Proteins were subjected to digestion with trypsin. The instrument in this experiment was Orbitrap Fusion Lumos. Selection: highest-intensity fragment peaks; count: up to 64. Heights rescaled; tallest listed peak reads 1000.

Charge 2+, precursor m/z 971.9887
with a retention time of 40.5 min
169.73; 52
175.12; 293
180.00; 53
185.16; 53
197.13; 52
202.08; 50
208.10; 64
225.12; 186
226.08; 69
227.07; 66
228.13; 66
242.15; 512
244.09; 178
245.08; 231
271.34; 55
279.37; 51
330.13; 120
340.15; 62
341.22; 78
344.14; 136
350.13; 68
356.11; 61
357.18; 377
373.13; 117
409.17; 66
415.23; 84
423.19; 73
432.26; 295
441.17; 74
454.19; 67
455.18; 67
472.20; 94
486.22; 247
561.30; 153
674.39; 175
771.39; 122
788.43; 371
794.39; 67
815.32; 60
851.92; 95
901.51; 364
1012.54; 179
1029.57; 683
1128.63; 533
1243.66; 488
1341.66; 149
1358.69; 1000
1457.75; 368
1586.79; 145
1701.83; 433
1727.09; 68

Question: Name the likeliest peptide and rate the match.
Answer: LQDEVDDVQLNLEKER - 0.99

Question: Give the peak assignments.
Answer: 175.12 = y1, 225.12 = b2-NH3, 227.07 = internal DE-H2O, 228.13 = internal VQ, 242.15 = b2, 244.09 = internal QD, 245.08 = internal DE, 330.13 = internal VDD, 340.15 = b3-NH3, 341.22 = internal VQL, 344.14 = internal DEV, 357.18 = b3, 373.13 = internal QDE, 415.23 = y3-NH3, 432.26 = y3, 472.20 = internal QDEV, 486.22 = b4, 561.30 = y4, 674.39 = y5, 771.39 = y6-NH3, 788.43 = y6, 901.51 = y7, 1012.54 = y8-NH3, 1029.57 = y8, 1128.63 = y9, 1243.66 = y10, 1341.66 = y11-NH3, 1358.69 = y11, 1457.75 = y12, 1586.79 = y13, 1701.83 = y14